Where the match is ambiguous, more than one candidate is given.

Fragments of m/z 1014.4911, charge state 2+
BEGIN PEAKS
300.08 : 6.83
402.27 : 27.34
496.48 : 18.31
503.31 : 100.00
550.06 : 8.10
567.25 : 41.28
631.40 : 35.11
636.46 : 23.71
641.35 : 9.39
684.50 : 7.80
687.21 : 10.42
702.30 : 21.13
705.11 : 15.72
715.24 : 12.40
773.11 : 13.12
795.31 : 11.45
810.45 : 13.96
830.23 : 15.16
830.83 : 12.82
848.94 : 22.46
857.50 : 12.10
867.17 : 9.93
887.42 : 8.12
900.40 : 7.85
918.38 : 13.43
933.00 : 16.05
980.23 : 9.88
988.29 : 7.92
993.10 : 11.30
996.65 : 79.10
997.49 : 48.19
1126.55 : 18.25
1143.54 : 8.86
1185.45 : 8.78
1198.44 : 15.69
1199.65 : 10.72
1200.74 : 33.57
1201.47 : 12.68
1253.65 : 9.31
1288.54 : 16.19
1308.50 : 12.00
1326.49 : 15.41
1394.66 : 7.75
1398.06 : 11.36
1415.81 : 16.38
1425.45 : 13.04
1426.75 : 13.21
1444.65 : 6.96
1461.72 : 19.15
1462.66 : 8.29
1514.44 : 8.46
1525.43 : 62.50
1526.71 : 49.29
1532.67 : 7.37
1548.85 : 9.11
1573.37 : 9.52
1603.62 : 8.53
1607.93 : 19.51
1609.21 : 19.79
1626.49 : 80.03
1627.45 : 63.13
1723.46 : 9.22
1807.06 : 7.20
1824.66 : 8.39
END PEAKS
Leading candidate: [Delta:H(2)C(2)]-AAQQAASSSGQGQQAQTPTGK
How sure: strong
Calculated mass: 2026.9668 Da
Cleavages seen: 11 of 20
Organism: Homo sapiens
Measured neutral mass: 2026.968 Da
Explained peaks:
503.31 → y5+
1626.49 → b17+
1627.45 → b17+ iso1
1525.43 → b16+
567.25 → b6+
631.40 → y6+
1200.74 → y12+
402.27 → y4+
636.46 → b7-H2O+
702.30 → y7+
1461.72 → y15+
496.48 → b5+
1126.55 → y11-NH3+
1198.44 → b13+
1326.49 → b14+
830.23 → y8+
810.45 → b9-H2O+
857.50 → y18-H2O++ or a10+
1308.50 → b14-H2O+
1143.54 → y11+
1603.62 → y17+
1824.66 → b19+
1462.66 → y15+ iso1
550.06 → b6-NH3+
684.50 → y7-H2O+
1532.67 → y16+
1807.06 → b19-H2O+
1444.65 → y15-NH3+

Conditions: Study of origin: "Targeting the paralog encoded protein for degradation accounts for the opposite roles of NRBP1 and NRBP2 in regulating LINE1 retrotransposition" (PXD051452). The sample comes from Homo sapiens. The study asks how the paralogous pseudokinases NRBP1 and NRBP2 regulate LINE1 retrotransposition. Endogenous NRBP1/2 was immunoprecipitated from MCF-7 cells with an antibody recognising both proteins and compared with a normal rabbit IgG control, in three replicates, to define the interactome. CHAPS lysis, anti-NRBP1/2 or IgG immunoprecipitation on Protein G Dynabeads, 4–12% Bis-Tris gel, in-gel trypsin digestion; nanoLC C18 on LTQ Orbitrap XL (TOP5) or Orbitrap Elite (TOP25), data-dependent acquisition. Experimental condition: strain: MCF-7; material: cells; extract: immunoprecipitate, in-gel trypsin digest. The proteins underwent trypsin digestion. Low-resolution MS/MS; allow 0.5 m/z on fragment masses.